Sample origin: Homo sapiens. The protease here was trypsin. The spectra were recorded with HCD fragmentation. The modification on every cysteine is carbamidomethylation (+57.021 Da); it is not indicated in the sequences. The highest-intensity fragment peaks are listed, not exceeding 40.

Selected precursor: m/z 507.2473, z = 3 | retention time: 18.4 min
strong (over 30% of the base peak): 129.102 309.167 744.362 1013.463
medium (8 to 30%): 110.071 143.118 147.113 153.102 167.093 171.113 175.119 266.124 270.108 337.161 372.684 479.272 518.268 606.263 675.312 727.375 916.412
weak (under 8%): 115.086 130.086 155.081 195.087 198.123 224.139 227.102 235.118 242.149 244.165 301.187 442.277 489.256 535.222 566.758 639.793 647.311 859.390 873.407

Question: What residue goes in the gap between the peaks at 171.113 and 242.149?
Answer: Gap of 71.036 observed, consistent with residue mass 71.037 for alanine (A).

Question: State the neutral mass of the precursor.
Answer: M = (m/z − 1.00728) × 3 = 1518.720 Da.

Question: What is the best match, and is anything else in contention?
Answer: (ac)-KAAGHPGDPESQQR
Probability correct: 99%

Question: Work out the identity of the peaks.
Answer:
* 110.071 = immonium H
* 143.118 = a1
* 155.081 = int PG
* 167.093 = int GH-CO
* 171.113 = b1
* 175.119 = y1
* 195.087 = int GH
* 224.139 = b2-H2O
* 227.102 = int PE
* 235.118 = int HP
* 242.149 = b2
* 266.124 = int AGH
* 270.108 = int PGD
* 337.161 = int AAGH
* 372.684 = y6(2+)
* 489.256 = b5-H2O
* 518.268 = y4
* 566.758 = y10-H2O(2+)
* 639.793 = y12(2+)
* 647.311 = y5
* 675.312 = y13(2+)
* 744.362 = y6
* 859.390 = y7
* 916.412 = y8
* 1013.463 = y9

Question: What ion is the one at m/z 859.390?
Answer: The ion observed at m/z 859.390 is y7. It represents the last 7 residues (DPESQQR), charge 1+.